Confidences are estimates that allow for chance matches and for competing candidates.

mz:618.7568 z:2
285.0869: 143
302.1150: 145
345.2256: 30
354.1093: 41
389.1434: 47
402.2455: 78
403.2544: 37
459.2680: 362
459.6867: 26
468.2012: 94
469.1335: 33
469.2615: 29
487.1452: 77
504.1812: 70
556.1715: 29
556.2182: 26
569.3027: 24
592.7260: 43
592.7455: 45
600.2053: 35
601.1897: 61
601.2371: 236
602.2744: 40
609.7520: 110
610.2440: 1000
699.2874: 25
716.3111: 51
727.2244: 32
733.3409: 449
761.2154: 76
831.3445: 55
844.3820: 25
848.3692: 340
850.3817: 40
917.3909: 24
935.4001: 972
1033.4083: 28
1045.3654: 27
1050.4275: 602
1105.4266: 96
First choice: WDSDNC(cam)GGGLR (confidence 99%)
Modified residues: carbamidomethylation on C6
Monoisotopic mass: 1235.4989 Da
Precursor mass error: +0.1 ppm
Explained intensity: 82%
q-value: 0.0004
Source protein: Mannan endo-1,6-alpha-mannosidase (DAPK24_008530, A0AAV5QZU4)
Location: 161-171
Protein's organism: Pichia kluyveri
Order not shown by the fragments: N5-C6, G9-R11
Peak labels:
345.23  y3
402.25  y4
459.27  y5
733.34  y7
848.37  y8
935.40  y9
468.20  y9++
1050.43  y10
302.12  b2
389.14  b3
602.27  y6-NH3
716.31  y7-NH3
831.34  y8-NH3
917.39  y9-H2O
459.69  y9-NH3++
1033.41  y10-NH3
600.21  b5-H2O
601.19  b5-NH3
761.22  b6-NH3
1045.37  b10-NH3
609.75  parent-H2O++
610.24  parent-NH3++

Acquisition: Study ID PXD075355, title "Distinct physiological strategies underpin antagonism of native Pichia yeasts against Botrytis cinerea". Organisms in this study: Pichia kudriavzevii and Pichia kluyveri. Experimental condition: material: cells from culture; treatment: mono-culture. The enzyme used for digestion was trypsin. MS instrument: timsTOF Pro.